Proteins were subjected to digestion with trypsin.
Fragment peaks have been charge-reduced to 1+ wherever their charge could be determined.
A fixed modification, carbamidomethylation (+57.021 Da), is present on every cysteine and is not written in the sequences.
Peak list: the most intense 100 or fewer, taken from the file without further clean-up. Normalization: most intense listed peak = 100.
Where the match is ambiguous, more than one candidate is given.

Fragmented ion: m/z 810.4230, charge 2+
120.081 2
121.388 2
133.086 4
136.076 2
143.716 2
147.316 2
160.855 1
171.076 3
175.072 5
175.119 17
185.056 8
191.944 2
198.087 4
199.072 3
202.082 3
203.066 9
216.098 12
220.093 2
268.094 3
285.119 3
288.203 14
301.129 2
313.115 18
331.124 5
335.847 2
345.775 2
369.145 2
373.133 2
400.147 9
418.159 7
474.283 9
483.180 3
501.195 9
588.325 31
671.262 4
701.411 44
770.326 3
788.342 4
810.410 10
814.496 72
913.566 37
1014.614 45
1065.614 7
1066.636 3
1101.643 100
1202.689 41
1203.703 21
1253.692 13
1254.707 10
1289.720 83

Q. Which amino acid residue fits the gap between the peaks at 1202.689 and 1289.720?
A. A difference of 87.031 is observed; it matches serine (S), residue mass 87.032.

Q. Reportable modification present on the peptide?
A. Nope.

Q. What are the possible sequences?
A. DSQSTSTVLLNWLR - 0.99

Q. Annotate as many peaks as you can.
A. a2 (175.072), y1 (175.119), b2-H2O (185.056), int SQ-H2O (198.087), b2 (203.066), int SQ (216.098), y2 (288.203), int NW (301.129), b3-H2O (313.115), b3 (331.124), b4-H2O (400.147), b4 (418.159), y3 (474.283), b5-H2O (501.195), y4 (588.325), y5 (701.411), b8-H2O (788.342), y6 (814.496), y7 (913.566), y8 (1014.614), y9 (1101.643), y10 (1202.689), y11 (1289.720)